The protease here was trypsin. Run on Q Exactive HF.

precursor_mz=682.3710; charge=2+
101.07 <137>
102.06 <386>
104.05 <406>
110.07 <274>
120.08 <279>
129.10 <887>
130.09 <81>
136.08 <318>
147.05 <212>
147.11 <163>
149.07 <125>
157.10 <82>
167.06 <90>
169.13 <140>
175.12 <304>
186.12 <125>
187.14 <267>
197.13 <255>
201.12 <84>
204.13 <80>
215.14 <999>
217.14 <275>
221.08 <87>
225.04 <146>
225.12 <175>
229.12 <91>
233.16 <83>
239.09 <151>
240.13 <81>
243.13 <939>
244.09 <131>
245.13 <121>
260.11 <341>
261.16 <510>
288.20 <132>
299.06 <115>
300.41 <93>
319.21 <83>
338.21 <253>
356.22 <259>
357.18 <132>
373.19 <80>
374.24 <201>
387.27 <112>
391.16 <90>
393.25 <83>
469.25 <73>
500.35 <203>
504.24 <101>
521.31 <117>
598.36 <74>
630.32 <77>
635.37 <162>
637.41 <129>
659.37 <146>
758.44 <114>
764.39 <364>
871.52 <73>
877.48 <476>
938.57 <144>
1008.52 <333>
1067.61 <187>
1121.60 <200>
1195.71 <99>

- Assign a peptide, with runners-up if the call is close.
  ELLMLENFIGGK
Match confidence: 99%

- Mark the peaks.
  a2 = 215.14; b2 = 243.13; y1-H2O = 129.10; y3 = 261.16; y8 = 877.48; imm. M = 104.05; a1 = 102.06; y7 = 764.39; y9 = 1008.52; imm. F = 120.08; int. LM-CO = 217.14; b3 = 356.22; b3-H2O = 338.21; y4 = 374.24; y10 = 1121.60; b2-H2O = 225.12; y1 = 147.11; int. EN = 244.09; y2-H2O = 186.12; int. LM = 245.13; y5 = 521.31; int. LENF = 504.24; int. ENF = 391.16; y1-NH3 = 130.09; y2 = 204.13; b4-H2O = 469.25
Apparently also in the isolation window: ADAVQDSEMVELVELEIR (3+, m/z 682.67): y1 = 175.12; y2 = 288.20; b4 = 357.18; y5 = 659.37; y6 = 758.44; y7 = 871.52